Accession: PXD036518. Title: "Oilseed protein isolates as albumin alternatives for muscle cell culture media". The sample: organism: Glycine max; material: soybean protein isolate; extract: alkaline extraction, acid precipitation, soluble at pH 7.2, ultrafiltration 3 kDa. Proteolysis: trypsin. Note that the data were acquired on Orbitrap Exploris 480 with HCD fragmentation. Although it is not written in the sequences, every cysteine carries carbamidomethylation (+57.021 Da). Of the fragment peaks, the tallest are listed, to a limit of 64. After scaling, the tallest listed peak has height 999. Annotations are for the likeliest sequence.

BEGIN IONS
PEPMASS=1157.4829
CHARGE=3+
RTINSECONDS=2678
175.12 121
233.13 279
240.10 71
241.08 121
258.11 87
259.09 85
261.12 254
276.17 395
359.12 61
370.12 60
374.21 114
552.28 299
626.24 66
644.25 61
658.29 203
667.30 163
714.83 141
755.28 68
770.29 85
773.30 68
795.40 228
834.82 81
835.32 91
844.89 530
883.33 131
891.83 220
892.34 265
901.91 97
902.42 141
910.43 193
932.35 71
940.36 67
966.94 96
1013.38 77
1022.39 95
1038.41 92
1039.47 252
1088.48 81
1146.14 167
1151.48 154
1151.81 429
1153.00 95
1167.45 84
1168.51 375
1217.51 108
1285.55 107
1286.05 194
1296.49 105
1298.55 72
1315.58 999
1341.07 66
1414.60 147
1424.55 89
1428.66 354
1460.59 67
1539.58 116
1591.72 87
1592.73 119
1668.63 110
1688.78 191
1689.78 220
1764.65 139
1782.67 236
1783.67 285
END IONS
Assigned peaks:
175.12	y1 +R
276.17	y2 +T
552.28	y4 +FE
667.30	y5 +D
795.40	y6 +K
910.43	y7 +D
1039.47	y8 +E
1168.51	y9 +E
1315.58	y10 +F
658.29	y10++
1428.66	y11 +I
714.83	y11++
1591.72	y12 +Y
1688.78	y13 +P
844.89	y13++
901.91	y14++ +N
1285.55	y20++
259.09	b2 +EE
644.25	b5 +EQQ
773.30	b6 +E
1038.41	b8 +QH
1167.45	b9 +E
1296.49	b10 +E
1424.55	b11 +Q
1539.58	b12 +D
770.29	b12++
1668.63	b13 +E
834.82	b13++
1782.67	b14 +N
891.83	b14++
940.36	b15++ +P
1298.55	y10-NH3
1341.07	y21-NH3++
241.08	b2-H2O
370.12	b3-H2O
626.24	b5-H2O
755.28	b6-H2O
1764.65	b14-H2O
1013.38	b16-NH3++
1151.48	precursor-H2O+++
1151.81	precursor-NH3+++
233.13	int. PY-CO
240.10	int. EQ-H2O
258.11	int. EQ
261.12	int. PY
359.12	int. DEN
374.21	int. PYI
835.32	b13++ isotope
892.34	b14++ isotope
902.42	y14++ isotope
1286.05	y20++ isotope
1592.73	y12 isotope
1689.78	y13 isotope
1783.67	b14 isotope
Best hit: EEEQQEQHEEQDENPYIFEEDKDFETR (very high)
PTMs: none
Formula: C146H208N38O61
Monoisotopic mass: 3469.4342 Da
Mass error: -2.1 ppm
Cleavages seen: 22 of 26
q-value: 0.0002
Neutral mass: 3469.427 Da
Residues whose order the peaks leave open: E3-Q5, F24-E25